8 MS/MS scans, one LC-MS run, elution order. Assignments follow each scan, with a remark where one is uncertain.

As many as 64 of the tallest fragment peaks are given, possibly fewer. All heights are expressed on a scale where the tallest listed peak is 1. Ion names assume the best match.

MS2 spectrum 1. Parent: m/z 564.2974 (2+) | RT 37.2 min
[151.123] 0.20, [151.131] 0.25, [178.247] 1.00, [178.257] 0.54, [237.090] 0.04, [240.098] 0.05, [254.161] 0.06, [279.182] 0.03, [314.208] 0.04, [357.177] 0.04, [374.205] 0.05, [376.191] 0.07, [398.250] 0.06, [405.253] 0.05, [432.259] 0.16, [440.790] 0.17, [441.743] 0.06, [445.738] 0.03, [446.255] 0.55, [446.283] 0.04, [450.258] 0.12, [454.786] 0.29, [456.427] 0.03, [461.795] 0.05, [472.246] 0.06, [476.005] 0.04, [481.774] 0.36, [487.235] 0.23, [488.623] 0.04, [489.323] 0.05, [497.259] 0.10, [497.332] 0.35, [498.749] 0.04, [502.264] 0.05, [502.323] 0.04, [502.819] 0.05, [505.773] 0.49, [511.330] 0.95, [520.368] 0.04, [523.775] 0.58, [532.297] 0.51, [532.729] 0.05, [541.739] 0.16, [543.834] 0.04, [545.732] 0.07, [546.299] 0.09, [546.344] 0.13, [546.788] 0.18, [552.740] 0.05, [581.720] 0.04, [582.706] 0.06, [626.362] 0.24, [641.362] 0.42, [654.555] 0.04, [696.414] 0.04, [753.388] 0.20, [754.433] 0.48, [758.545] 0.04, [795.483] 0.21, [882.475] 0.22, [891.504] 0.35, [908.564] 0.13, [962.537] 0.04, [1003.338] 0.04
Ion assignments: no assignments
Peptide matches: unidentified

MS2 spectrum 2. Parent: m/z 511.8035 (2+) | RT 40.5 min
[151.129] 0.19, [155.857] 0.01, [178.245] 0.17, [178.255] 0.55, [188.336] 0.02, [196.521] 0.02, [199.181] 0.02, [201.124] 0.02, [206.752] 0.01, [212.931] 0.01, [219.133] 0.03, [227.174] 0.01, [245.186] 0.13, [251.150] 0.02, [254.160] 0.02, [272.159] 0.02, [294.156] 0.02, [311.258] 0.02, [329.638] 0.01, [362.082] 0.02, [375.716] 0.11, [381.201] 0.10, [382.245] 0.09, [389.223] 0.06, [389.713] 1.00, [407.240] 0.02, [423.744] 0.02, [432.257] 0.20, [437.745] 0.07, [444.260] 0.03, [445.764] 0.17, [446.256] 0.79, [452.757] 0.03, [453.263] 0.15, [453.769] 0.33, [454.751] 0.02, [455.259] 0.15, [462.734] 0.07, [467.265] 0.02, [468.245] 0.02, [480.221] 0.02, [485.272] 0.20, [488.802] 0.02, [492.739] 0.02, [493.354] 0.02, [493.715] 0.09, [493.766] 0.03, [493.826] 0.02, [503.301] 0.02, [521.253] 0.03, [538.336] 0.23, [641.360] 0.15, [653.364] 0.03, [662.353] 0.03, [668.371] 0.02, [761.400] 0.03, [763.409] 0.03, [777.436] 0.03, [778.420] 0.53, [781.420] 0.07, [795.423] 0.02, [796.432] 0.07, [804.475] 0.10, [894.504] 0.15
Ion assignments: y2 +II at 245.186, y3 +H at 382.245, y5 +GV at 538.336, y6 +D at 653.364, y7 +Q at 781.420, y8 +L at 894.504, b4 at 485.272, b6 +GV at 641.360, b7 +H at 778.420, b7(2+) at 389.713, b8(2+) +I at 446.256, y2-H2O at 227.174, y7-H2O at 763.409, b4-H2O at 467.265, b4-NH3 at 468.245, b7-NH3 at 761.400, b7-NH3(2+) at 381.201, b8-NH3(2+) at 437.745, int. HI at 251.150, int. GVH at 294.156, int. GVHI at 407.240
Peptide matches:
1. KLQDGVHII, very high
Mods: none
Molecular formula: C46H79N13O13
Precursor error: +0.4 ppm

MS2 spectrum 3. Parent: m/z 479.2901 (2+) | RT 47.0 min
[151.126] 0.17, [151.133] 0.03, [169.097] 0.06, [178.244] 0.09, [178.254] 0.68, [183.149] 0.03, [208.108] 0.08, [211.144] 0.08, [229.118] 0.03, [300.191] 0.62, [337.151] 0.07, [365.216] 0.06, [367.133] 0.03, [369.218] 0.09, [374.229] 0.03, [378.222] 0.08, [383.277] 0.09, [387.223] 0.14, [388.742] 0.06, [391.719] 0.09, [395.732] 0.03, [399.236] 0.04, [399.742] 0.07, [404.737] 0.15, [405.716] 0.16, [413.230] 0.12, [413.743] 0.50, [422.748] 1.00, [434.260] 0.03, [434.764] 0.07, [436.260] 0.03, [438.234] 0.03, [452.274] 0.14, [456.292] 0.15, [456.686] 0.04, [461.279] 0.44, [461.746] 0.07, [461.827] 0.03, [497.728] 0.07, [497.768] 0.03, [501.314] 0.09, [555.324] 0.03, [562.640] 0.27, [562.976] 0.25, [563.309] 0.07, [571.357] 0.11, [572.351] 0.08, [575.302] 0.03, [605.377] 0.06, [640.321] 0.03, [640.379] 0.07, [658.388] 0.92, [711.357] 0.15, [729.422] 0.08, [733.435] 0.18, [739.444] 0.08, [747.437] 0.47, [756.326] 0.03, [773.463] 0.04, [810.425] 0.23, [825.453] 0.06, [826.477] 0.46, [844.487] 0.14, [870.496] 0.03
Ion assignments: y3 +PAL at 300.191, y4 +S at 387.223, y6 +ST at 575.302, b3 +RLL at 383.277, b5 +ST at 571.357, b6 +S at 658.388, b7(2+) +P at 378.222, b8 +A at 826.477, b8(2+) at 413.743, b6-H2O at 640.379, b8-H2O(2+) at 404.737
Peptide matches:
1. RLLSTSPAL, high
Mods: none
Molecular formula: C42H76N12O13
Precursor error: +0.2 ppm

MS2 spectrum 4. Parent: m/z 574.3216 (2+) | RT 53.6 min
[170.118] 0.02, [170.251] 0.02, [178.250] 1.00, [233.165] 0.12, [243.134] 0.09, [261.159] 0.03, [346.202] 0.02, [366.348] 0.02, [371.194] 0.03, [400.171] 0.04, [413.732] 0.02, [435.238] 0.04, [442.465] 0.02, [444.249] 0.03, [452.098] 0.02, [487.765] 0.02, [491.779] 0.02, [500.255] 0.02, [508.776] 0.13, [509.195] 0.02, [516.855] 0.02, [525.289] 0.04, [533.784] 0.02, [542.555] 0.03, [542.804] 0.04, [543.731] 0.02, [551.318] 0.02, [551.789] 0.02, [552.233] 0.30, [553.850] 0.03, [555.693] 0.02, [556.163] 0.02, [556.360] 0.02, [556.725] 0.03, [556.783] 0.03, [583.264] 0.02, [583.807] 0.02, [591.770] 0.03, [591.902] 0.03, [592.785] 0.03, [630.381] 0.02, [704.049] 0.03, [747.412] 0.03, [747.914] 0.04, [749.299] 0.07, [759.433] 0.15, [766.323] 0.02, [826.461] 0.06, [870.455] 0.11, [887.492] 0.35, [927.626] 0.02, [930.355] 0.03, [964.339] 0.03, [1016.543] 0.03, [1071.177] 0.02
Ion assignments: y5 at 630.381, b2 +FL at 261.159, b6 at 759.433, b7 +Q at 887.492, b7(2+) at 444.249, b8 +E at 1016.543, b8(2+) at 508.776, y2-H2O at 243.134, y3-H2O at 371.194, y7-H2O(2+) at 435.238, y8-H2O(2+) at 491.779, b4-H2O at 500.255, b7-NH3 at 870.455, a2 at 233.165
Peptide matches:
1. FLQEKLQEI, very high
Mods: none
Molecular formula: C53H86N12O16
Precursor error: +0.2 ppm

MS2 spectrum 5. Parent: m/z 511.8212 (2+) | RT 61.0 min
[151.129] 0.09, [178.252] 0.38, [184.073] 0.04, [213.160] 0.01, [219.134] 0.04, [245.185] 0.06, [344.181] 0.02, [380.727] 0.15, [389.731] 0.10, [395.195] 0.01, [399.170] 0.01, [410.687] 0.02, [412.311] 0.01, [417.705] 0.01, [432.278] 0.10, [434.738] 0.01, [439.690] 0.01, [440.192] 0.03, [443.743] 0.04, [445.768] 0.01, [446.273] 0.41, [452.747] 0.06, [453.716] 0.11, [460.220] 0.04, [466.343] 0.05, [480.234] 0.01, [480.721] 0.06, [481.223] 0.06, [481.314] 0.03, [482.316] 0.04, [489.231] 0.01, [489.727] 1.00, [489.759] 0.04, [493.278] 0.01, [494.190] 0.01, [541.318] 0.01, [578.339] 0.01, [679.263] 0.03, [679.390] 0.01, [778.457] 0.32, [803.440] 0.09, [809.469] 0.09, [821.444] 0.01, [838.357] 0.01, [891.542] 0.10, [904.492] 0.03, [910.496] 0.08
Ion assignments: y2 +IL at 245.185, b5 at 578.339, b6 +T at 679.390, b7 +V at 778.457, b7(2+) at 389.731, b8 +I at 891.542, b8(2+) at 446.273, b7-H2O(2+) at 380.727
Peptide matches:
1. RPNPITVIL, moderate

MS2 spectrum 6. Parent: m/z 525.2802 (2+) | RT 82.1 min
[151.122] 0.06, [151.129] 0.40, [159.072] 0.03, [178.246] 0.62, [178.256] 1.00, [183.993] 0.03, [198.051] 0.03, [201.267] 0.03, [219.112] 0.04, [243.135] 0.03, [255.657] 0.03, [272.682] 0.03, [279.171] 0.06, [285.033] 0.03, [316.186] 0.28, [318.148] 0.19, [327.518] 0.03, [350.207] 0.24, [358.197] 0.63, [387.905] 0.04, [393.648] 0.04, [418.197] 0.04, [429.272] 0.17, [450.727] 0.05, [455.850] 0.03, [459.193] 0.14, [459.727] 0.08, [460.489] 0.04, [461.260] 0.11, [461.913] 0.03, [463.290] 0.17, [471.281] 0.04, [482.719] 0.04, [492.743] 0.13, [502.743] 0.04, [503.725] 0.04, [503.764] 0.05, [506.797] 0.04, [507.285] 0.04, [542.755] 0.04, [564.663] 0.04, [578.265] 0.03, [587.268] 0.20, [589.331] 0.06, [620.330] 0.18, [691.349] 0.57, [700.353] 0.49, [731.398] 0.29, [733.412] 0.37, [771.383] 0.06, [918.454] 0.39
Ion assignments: no assignments
Peptide matches: no peptide assigned
Several fragments fit a peptide of similar m/z: SLQEEIAFL/2 at m/z 525.28, with y2 at 279.171, y3 at 350.207, y4 at 463.290, b5 at 587.268, b6 at 700.353, b7 at 771.383, b8 at 918.454

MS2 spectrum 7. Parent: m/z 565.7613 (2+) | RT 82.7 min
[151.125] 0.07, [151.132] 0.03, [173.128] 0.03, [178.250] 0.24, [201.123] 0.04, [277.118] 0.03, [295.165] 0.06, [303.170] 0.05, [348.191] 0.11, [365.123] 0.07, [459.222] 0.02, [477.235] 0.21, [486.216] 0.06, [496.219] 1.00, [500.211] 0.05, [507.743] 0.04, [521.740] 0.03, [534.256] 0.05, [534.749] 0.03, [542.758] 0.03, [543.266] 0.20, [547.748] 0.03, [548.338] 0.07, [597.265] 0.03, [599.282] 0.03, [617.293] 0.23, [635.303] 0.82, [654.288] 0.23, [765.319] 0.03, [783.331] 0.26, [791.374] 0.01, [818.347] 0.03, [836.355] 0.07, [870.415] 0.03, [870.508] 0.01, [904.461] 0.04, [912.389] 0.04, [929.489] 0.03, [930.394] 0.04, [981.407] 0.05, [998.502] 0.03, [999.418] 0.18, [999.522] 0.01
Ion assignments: no assignments
Peptide matches: unidentified

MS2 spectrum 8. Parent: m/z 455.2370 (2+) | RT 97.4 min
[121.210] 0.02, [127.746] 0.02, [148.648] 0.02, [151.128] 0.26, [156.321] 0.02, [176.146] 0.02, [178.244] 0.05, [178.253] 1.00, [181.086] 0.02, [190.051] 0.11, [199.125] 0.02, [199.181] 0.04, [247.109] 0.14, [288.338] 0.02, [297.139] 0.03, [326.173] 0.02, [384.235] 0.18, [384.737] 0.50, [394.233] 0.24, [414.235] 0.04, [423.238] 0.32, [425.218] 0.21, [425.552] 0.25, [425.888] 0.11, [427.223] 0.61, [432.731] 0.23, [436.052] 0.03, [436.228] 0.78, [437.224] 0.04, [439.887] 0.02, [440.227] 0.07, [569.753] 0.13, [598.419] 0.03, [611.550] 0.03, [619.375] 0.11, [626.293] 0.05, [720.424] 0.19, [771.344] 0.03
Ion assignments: no assignments
Peptide matches: no confident match

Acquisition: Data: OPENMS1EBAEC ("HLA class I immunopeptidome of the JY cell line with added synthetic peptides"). The analysed material came from Homo sapiens. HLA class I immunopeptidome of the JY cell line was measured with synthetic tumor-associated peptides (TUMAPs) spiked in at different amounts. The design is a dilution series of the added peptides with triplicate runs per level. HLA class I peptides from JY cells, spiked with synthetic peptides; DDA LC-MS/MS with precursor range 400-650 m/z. Experimental condition: strain: JY cell line. No protease was used to prepare these peptides. MS2 fragmentation method: CID.